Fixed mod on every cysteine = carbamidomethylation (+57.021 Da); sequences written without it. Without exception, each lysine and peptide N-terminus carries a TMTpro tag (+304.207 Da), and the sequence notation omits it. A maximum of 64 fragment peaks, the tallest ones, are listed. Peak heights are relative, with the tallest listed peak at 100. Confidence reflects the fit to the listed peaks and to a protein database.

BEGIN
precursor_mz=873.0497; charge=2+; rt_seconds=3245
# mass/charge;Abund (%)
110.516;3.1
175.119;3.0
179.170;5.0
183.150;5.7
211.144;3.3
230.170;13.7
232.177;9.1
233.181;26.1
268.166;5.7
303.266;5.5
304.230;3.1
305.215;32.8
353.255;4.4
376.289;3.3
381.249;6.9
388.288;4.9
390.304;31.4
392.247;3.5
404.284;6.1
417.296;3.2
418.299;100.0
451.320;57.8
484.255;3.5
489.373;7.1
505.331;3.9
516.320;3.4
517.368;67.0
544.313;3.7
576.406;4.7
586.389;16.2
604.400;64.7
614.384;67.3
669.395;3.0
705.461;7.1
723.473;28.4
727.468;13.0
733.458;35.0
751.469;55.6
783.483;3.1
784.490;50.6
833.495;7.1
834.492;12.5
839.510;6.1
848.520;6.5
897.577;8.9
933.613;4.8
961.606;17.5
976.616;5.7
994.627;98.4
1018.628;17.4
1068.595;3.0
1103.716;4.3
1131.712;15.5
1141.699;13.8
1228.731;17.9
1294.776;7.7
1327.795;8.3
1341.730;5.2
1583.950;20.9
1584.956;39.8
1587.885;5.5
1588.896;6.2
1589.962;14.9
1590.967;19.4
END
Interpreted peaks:
ion	m/z
y_1	451.320
y_2	614.384
y_3	727.468
y_4	784.490
y_5	897.577
y_6	994.627
y_7	1141.699
y_8	1228.731
y_9	1327.795
b_1	418.299
b_2	517.368
b_3	604.400
b_4	751.469
b_5	848.520
b_6	961.606
b_7	1018.628
b_8	1131.712
b_9	1294.776
b_3-18	586.389
b_4-18	733.458
a_1	390.304
a_2	489.373
a_3	576.406
a_4	723.473
a_6	933.613
a_8	1103.716
internal PI-28	183.150
internal PI	211.144
internal PIG	268.166
internal PIGI	381.249
internal PIGIY	544.313
tag ion	305.215
Proposed peptides: {"LVSFPIGIYK": "99%"}
Molecular formula: C73[13C]14H139N13[15N]4O19; Mass error: +3.7 ppm; Share of listed intensity explained: 77%; Cleavages seen: 9 of 9; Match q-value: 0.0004; Protein match: Leucine-rich repeat-containing protein 20 (LRRC20, Q8TCA0); Location: 34-43; Organism: Homo sapiens; Order taken from the database: none

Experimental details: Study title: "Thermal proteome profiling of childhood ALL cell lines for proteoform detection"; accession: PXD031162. Biological source: Homo sapiens. Proteolytic enzyme: trypsin. Instrument: Q Exactive HF (fragmentation by HCD).